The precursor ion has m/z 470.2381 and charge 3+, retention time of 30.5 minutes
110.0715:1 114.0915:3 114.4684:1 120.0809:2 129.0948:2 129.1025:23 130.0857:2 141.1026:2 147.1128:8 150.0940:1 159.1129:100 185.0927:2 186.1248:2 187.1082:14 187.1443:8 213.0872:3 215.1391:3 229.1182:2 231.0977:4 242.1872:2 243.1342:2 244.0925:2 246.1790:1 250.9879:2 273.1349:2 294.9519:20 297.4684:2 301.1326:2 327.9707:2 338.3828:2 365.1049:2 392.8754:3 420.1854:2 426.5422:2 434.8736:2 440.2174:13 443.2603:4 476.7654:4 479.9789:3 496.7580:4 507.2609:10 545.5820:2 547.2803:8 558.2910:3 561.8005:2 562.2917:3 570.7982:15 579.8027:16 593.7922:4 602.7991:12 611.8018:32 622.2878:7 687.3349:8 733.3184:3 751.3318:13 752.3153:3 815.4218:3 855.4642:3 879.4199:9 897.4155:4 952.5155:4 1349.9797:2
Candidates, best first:
1. SVETIKEDM[+15.9949]NVK, very high
Modified residues: oxidation on M9
Formula: C58H101N15O23S
Precursor error: +0.7 ppm
Protein's organism: Homo sapiens
Residues whose order the peaks leave open: S1-V2, M9-N10
What each peak is:
y1-H2O	129.10
y1-NH3	130.09
y1	147.11
a2	159.11
b2	187.11
TI-CO internal	187.14
ET-H2O internal	213.09
TI internal	215.14
VE internal	229.12
ET internal	231.10
IK internal	242.19
y2	246.18
y7++	440.22
y4-CH4SO	443.26
y8++	496.76
y4	507.26
y9++	547.28
y5-CH4SO	558.29
y10-CH4SO++	579.80
y10-H2O++	602.80
y10++	611.80
y5	622.29
y6-CH4SO	687.33
y6-H2O	733.32
y6	751.33
y7-CH4SO	815.42
y7	879.42

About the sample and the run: Source species: Homo sapiens. Protease for the digest: trypsin. The spectra were recorded with HCD fragmentation.